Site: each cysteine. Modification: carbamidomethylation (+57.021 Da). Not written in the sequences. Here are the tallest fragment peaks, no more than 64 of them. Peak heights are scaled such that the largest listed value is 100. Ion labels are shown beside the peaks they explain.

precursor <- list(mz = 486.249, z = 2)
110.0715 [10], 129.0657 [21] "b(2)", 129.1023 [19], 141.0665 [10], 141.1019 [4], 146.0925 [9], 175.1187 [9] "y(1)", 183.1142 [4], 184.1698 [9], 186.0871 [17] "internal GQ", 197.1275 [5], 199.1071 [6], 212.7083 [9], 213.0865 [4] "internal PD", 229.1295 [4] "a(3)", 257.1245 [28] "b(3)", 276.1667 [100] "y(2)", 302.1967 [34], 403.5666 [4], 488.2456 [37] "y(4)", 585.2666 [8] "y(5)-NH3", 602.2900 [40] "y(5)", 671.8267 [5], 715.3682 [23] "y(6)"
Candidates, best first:
1. AGQLNPDTR 99%
Formula: C39H66N14O15
Calculated mass: 970.4832 Da
Share of listed intensity explained: 69%
Backbone bonds with an ion: 6 of 8
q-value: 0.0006
Organism: Escherichia coli
Stretches of unproven order: A1-G2, P6-D7

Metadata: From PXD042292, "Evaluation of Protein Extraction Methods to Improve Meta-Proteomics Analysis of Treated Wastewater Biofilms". Digestion enzyme: trypsin. Measured on Q Exactive HF.